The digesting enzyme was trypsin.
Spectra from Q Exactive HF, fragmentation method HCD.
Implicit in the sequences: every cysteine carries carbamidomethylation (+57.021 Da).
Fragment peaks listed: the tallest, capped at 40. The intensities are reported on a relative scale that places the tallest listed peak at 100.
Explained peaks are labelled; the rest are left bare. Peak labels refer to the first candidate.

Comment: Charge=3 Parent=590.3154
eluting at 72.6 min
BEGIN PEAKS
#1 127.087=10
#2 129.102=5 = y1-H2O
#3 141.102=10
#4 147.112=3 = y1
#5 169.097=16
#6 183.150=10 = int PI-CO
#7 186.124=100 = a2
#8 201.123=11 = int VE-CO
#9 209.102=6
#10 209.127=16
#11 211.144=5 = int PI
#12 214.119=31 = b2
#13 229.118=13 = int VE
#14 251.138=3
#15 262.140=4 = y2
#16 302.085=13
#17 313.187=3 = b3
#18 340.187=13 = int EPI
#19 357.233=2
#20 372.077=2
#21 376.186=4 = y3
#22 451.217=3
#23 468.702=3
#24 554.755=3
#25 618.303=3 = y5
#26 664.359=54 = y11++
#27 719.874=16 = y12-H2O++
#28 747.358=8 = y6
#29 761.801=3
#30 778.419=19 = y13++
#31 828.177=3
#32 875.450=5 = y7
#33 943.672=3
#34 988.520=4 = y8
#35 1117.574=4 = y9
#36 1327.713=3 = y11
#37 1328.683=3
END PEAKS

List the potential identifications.
  NVVEPIELKEELNDK, probability 99%

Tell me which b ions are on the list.
b2 and b3.

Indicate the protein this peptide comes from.
DUF3042 domain-containing protein (BSQ49_07705, A0A3Q8CA05, Liquorilactobacillus hordei), residues 29 to 43.